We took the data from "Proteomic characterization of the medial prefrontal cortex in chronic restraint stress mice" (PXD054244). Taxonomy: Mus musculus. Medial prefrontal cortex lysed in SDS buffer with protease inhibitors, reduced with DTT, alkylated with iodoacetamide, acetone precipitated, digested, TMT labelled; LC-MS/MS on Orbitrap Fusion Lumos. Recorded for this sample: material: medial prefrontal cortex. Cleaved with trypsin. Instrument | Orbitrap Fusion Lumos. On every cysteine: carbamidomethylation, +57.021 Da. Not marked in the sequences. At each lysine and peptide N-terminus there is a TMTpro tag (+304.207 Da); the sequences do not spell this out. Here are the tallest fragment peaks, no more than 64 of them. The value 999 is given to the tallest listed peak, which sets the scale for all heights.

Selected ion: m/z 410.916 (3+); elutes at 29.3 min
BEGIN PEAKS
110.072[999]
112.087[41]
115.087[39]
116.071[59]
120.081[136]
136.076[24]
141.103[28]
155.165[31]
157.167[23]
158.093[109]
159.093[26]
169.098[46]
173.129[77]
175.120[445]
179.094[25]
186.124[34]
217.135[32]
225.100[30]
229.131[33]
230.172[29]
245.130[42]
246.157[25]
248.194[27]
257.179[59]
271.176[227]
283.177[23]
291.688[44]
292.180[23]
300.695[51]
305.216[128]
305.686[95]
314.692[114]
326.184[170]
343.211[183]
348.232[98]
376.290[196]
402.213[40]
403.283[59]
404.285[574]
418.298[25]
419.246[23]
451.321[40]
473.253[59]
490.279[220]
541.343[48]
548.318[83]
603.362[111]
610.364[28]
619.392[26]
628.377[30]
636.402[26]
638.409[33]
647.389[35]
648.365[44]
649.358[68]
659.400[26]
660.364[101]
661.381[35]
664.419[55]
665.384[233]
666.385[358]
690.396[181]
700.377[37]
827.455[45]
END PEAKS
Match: VHSIFPAR - 0.99
Modified residues: only the fixed ones; Calculated monoisotopic mass: 1229.7205 Da; Matched intensity: 68%; Bonds covered: 7 of 7; Protein: Plexin-B1 (Plxnb1, Q8CJH3); Location: 1162-1169; Species: Mus musculus; Neutral mass: 1229.726 Da; Stretches of unproven order: none
Assignments: immonium H = 110.072; b1 = 404.285; y1 = 175.120; b2(2+) = 271.176; y4 = 490.279; a1 = 376.290; y3 = 343.211; y6 = 690.396; y3-17 = 326.184; immonium F = 120.081; intact tag = 305.216; b3(2+) = 314.692; y5 = 603.362; y1-17 = 158.093; b3-18(2+) = 305.686; y4-17 = 473.253; b2 = 541.343; internal PA = 169.098; y7 = 827.455; internal FP = 245.130; immonium R-17 = 112.087; y2-17 = 229.131; internal FP-28 = 217.135; internal HS = 225.100; b3 = 628.377; b3-18 = 610.364; internal PA-28 = 141.103; y2 = 246.157